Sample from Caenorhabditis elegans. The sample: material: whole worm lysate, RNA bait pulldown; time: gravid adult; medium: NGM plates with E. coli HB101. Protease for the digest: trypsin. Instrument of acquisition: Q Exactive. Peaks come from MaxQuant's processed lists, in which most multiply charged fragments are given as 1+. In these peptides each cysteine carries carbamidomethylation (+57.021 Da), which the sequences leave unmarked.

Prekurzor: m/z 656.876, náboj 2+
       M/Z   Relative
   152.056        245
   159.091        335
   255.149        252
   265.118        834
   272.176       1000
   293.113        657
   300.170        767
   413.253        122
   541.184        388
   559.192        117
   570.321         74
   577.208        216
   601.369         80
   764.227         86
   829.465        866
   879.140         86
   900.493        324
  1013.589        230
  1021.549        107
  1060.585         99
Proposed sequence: WLLAPMAVNAVK
Estimated probability: 0.90
Modifications: none | Chemical formula: C62H101N15O14S | Theoretical neutral mass: 1311.7373 Da | Share of listed intensity explained: 54% | Backbone bonds with an ion: 4 of 11 | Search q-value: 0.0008 | Protein: T-complex protein 1 subunit delta (cct-4, P47208) | Location: 180-191 | Measured neutral mass: 1311.737 Da | Residues whose order the peaks leave open: W1-L2, P5-M6, A7-K12
Fragment assignments: 159.09 = imm W; 272.18 = a2; 300.17 = b2; 413.25 = b3; 601.37 = y6; 829.47 = y8; 900.49 = y9; 1013.59 = y10